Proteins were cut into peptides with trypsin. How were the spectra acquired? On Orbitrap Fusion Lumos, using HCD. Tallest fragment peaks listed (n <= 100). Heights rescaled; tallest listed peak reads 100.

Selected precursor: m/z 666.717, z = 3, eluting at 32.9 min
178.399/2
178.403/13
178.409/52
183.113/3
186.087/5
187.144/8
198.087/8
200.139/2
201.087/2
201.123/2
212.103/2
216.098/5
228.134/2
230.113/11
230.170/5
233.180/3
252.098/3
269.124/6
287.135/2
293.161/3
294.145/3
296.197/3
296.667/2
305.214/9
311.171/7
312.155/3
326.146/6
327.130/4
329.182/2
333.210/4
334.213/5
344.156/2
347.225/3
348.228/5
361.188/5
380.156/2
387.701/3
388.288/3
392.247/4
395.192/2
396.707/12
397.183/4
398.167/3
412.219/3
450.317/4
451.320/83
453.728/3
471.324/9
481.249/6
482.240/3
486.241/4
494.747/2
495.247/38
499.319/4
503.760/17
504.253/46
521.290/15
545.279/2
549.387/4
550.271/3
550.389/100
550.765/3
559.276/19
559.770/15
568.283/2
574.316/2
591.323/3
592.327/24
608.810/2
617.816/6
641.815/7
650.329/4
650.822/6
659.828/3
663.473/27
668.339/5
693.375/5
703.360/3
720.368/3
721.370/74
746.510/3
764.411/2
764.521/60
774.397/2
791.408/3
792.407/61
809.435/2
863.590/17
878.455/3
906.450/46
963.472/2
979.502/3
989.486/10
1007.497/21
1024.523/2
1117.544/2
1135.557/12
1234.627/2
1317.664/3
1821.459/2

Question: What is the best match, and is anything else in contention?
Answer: (+304.21)-SEAEANTQVTLVK(+304.21)
Probability correct: 99%
Lower-ranked matches: none close

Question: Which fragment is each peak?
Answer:
183.113,internal VT-H2O
186.087,internal AN
198.087,internal NT-H2O
200.139,internal QV-CO
201.087,internal EA
201.123,internal VT
212.103,internal TQ-H2O
216.098,internal NT
228.134,internal QV
230.113,internal TQ
269.124,internal ANT-H2O
287.135,internal ANT
305.214,cleaved tag
311.171,internal TQV-H2O
326.146,internal NTQ-H2O
329.182,internal TQV
344.156,internal NTQ
392.247,b1
451.320,y1
521.290,b2
550.389,y2
574.316,b3-H2O
592.327,b3
663.473,y3
693.375,a4
703.360,b4-H2O
721.370,b4
746.510,y4-H2O
764.411,a5
764.521,y4
774.397,b5-H2O
792.407,b5
863.590,y5
878.455,a6
906.450,b6
979.502,a7
989.486,b7-H2O
1007.497,b7
1117.544,b8-H2O
1135.557,b8
1234.627,b9
1317.664,b10-H2O

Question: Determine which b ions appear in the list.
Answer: b1, b2, b3, b4, b5, b6, b7, b8 and b9.

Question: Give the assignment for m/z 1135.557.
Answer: The ion observed at m/z 1135.557 is b8. It represents the first 8 residues (SEAEANTQ), charge 1+.